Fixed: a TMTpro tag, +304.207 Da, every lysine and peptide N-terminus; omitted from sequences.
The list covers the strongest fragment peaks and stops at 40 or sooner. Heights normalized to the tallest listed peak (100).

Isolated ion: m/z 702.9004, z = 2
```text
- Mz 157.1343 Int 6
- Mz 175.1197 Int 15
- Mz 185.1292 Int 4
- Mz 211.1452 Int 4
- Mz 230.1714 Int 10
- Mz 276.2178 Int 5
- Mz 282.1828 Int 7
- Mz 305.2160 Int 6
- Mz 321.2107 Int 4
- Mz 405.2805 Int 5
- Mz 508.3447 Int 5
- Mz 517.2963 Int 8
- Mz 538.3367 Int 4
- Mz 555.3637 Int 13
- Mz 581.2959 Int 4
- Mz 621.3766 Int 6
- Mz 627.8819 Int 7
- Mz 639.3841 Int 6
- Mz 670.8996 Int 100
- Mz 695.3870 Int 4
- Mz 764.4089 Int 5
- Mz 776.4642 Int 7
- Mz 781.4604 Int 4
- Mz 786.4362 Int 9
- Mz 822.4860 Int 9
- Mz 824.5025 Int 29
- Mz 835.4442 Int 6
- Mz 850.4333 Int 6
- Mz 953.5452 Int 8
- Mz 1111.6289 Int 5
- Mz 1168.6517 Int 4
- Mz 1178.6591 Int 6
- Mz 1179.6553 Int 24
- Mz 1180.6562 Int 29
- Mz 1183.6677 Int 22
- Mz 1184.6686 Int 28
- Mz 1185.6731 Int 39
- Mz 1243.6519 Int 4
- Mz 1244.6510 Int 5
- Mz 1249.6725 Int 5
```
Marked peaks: y1 (175.12), y5 (555.36), y8 (824.50), y9 (953.55), b2 (581.30), b5 (850.43), y5-NH3 (538.34), y6-NH3 (639.38), b2-CH4SO (517.30), b5-CH4SO (786.44), p-CH4SO(2+) (670.90), tag ion (305.22)
Sequences that fit: {"M(ox)EPATPLAVR": "fairly confident"}
Modifications: oxidation on M1
Formula: C55[13C]7H106N14[15N]2O18S
Precursor error: +6.8 ppm
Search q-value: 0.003
Species: Mus musculus
Neutral mass: 1403.786 Da
Residues whose order the peaks leave open: P3-T5, P6-V9

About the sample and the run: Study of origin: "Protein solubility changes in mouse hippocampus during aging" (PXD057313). Sample origin: Mus musculus. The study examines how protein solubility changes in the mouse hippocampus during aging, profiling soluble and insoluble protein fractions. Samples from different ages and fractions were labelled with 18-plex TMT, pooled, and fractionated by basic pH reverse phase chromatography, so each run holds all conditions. The sample: run type: fraction series; material: hippocampus; fraction: 40. Protein digestion was performed with trypsin. Which instrument and fragmentation? Orbitrap Exploris 480 and HCD.